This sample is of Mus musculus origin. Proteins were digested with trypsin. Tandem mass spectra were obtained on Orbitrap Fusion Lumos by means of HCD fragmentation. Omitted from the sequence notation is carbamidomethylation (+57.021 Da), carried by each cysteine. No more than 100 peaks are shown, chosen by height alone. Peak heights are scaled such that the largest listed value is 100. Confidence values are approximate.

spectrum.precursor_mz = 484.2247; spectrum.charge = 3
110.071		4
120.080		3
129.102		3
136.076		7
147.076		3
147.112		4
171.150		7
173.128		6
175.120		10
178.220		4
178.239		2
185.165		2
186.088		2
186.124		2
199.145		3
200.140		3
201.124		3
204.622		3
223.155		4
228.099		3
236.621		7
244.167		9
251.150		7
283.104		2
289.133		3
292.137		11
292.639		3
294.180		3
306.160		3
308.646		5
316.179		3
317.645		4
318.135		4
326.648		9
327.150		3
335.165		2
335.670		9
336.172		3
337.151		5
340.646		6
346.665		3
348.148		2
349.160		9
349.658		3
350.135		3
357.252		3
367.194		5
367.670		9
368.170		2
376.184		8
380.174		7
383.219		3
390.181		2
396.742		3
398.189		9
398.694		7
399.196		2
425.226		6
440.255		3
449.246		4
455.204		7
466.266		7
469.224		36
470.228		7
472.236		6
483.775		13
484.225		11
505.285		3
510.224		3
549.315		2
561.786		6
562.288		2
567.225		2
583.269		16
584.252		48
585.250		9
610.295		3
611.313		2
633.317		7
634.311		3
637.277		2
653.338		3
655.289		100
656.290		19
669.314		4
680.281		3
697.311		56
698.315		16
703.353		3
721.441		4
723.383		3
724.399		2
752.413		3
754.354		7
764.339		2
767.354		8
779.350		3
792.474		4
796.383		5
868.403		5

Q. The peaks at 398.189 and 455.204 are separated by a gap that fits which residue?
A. Peak-to-peak difference 57.015; matches glycine (G), residue mass 57.021.

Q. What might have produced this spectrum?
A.
- HIM[Oxidation]GQNVADYMR, 0.99

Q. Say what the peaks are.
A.
y1 +R 175.120
y2 +M 306.160
y3 +Y 469.224
y4 +D 584.252
y5 +A 655.289
y6 +V 754.354
y7 +N 868.403
b2 +HI 251.150
b3 +M[Oxidation] 398.189
b4 +G 455.204
b5 +Q 583.269
b5++ 292.137
b6 +N 697.311
b6++ 349.160
b7 +V 796.383
y2-NH3 289.133
y4-NH3 567.225
y5-H2O 637.277
b3-H2O 380.174
b6-CH4SO 633.317
b6-NH3 680.281
b6-NH3++ 340.646
b7-NH3 779.350
b7-NH3++ 390.181
a2 223.155
a6 669.314
prec+++ 484.225
internal GQ 186.088
internal ADY 350.135
Imm-H 110.071
Imm-Y 136.076
b5++ isotope 292.639
b6++ isotope 349.658
b3 isotope 399.196
y3 isotope 470.228
y4 isotope 585.250
y5 isotope 656.290
b6 isotope 698.315